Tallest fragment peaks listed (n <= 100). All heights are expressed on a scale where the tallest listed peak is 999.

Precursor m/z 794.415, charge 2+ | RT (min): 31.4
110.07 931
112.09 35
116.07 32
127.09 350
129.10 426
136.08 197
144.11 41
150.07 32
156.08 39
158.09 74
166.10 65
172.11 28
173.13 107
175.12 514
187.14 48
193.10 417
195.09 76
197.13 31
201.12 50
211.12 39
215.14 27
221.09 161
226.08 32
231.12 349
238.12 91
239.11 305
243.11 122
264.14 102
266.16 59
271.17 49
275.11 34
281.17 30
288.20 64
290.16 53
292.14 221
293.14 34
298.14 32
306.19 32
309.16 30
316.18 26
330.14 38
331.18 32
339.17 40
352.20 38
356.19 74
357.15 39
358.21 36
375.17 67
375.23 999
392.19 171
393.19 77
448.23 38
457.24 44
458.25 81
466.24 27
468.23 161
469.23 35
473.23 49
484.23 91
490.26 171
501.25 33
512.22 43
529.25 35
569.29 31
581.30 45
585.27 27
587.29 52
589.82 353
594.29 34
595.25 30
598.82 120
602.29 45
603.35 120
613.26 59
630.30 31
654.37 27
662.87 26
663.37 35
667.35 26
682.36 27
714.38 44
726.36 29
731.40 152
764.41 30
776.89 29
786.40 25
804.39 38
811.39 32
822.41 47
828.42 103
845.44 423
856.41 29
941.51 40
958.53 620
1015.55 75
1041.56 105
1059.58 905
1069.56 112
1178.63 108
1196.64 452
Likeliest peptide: GYK[Carbamyl]HTLNQIDSIR, moderate, 80%; alternatively [Carbamyl]-GYKHTLNQIDSIR, very low, 10%
Protein's organism: Vicugna pacos
Peak annotations, assuming the first: 110.07 = Imm-H, 112.09 = Imm-R-NH3, 136.08 = Imm-Y, 158.09 = y1-NH3, 173.13 = int. SI-CO, 175.12 = y1, 187.14 = int. TL-CO, 193.10 = a2, 197.13 = int. TL-H2O, 201.12 = int. SI, 211.12 = int. HT-CO, 215.14 = int. TL, 221.09 = b2, 239.11 = int. HT, 243.11 = int. NQ, 271.17 = y2-NH3, 281.17 = int. K[Carbamyl]H-CO, 288.20 = y2, 309.16 = int. K[Carbamyl]H, 352.20 = int. HTL, 356.19 = int. LNQ, 358.21 = y3-NH3, 375.17 = b3-NH3, 375.23 = y3, 392.19 = b3, 457.24 = int. TLNQ, 466.24 = int. HTLN, 473.23 = y4-NH3, 490.26 = y4, 501.25 = a4, 512.22 = b4-NH3, 529.25 = b4, 589.82 = y10-H2O(2+), 598.82 = y10(2+), 603.35 = y5, 630.30 = b5, 714.38 = y6-NH3, 726.36 = b6-NH3, 731.40 = y6, 828.42 = y7-NH3, 845.44 = y7, 941.51 = y8-NH3, 958.53 = y8, 1041.56 = y9-H2O, 1059.58 = y9, 1178.63 = y10-H2O, 1196.64 = y10

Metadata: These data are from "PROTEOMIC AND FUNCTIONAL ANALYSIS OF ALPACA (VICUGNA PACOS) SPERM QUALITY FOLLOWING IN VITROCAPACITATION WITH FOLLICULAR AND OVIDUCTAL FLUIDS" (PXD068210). Biological source: Vicugna pacos. Sample conditions: material: follicular fluid; time: preovulatory (7-9 mm follicles). The protein sample was treated with trypsin for digestion. Fragmentation by HCD; spectra measured on Q Exactive.